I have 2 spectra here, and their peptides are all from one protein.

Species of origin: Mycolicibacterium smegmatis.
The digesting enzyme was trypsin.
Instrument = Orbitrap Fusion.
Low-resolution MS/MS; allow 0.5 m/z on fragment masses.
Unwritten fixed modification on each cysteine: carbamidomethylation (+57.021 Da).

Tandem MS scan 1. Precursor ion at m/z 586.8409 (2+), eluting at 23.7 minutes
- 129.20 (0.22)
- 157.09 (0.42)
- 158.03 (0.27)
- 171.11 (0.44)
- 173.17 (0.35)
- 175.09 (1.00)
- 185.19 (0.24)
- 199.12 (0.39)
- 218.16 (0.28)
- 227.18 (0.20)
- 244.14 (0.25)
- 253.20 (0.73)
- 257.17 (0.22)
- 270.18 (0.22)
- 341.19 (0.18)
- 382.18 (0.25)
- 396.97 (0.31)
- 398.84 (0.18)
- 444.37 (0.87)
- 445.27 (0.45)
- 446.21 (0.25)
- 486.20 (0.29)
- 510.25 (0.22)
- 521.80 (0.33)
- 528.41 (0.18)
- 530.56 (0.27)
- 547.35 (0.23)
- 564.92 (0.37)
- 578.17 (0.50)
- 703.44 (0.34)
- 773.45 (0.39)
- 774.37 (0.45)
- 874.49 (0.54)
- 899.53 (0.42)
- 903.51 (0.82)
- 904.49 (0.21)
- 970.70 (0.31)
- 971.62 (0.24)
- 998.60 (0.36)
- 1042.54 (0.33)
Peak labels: 175.09 is y1+ +R; 547.35 is y5+; 703.44 is y7+ +GV; 774.37 is y8+ +A; 903.51 is y9+ +E; 530.56 is y10++ +R; 270.18 is b2+ +IR; 899.53 is b9+; 998.60 is b10+ +V; 157.09 is y1-H2O+; 257.17 is y2-NH3+; 253.20 is b2-NH3+; 382.18 is b3-NH3+; 510.25 is b5-NH3+; 578.17 is precursor-H2O++; 904.49 is y9+ 13C
What it could be:
#1 IREAGVTTAVR	99%

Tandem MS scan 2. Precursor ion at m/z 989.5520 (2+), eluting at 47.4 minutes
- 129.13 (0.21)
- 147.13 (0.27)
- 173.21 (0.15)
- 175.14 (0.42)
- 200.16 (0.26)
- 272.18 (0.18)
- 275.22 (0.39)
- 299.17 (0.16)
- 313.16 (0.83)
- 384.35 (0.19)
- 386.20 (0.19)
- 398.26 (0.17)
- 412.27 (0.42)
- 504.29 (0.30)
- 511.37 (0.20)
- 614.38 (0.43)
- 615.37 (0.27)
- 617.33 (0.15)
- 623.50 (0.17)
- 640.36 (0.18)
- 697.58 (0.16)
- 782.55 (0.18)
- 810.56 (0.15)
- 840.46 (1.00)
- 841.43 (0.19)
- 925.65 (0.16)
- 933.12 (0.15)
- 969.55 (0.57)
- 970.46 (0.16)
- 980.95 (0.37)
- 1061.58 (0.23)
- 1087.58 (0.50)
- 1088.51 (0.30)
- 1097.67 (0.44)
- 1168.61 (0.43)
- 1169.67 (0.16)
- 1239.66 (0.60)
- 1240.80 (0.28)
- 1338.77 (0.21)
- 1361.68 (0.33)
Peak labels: 175.14 is y1+ +R; 614.38 is y6+; 840.46 is y8+ +PE; 969.55 is y9+ +E; 1097.67 is y10+ +K; 1168.61 is y11+ +A; 1239.66 is y12+ +A; 1338.77 is y13+ +V; 933.12 is y18++; 313.16 is b3+ +IAQ; 412.27 is b4+ +V; 511.37 is b5+ +V; 640.36 is b6+ +E; 810.56 is b8+ +VA; 623.50 is b6-NH3+; 384.35 is a4+; 782.55 is a8+; 980.95 is precursor-H2O++; 841.43 is y8+ 13C; 970.46 is y9+ 13C; 1169.67 is y11+ 13C; 1240.80 is y12+ 13C
What it could be:
#1 IAQVVEVAAKEPEPSAAIR	99%

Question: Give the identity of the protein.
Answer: Uncharacterized oxidoreductase MSMEG_1603/MSMEI_1564 (MSMEG_1603, A0QSU4).

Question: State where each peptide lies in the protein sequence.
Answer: IAQVVEVAAKEPEPSAAIR (90-108), IREAGVTTAVR (130-140).

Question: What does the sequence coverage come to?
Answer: Coverage 8% (30/375 residues).